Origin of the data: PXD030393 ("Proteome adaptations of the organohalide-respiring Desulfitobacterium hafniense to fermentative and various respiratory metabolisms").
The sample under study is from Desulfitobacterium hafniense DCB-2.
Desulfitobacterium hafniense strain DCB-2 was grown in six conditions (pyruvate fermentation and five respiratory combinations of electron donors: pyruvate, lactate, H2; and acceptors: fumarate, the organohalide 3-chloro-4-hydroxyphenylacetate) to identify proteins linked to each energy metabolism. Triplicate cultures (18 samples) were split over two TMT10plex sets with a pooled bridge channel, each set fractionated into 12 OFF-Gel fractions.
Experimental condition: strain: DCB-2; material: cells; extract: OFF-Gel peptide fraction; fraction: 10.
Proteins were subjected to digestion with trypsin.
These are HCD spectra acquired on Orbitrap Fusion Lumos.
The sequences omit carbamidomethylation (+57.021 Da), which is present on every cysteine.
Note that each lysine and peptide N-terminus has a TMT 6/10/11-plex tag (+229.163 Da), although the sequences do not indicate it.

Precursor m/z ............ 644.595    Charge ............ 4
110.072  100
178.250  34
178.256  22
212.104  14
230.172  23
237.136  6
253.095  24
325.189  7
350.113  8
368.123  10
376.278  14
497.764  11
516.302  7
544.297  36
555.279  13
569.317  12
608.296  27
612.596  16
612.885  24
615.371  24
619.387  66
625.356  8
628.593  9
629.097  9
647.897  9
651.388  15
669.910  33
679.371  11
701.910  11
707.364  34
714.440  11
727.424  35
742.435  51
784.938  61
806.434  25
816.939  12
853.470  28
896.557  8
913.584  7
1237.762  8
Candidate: M[Oxidation]GSSVVHDDTPNIQGM[Oxidation]IRK, 0.90
Bonds covered: 7 of 18 | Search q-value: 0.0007 | Measured neutral mass: 2574.351 Da
Assigned peaks: 110.072 Imm-H; 230.172 cleaved tag; 325.189 int(PNI); 368.123 int(HDD); 376.278 y1+; 544.297 b4-CH4SO+; 608.296 b4+; 619.387 y9-CH4SO++; 628.593 parent-CH4SO++++; 651.388 y9++; 669.910 y10-CH4SO++; 679.371 a5+; 701.910 y10++; 707.364 b5+; 742.435 b6-CH4SO+; 784.938 y12-CH4SO++; 806.434 b6+; 816.939 y12++; 913.584 y6-CH4SO+; 1237.762 y9-CH4SO+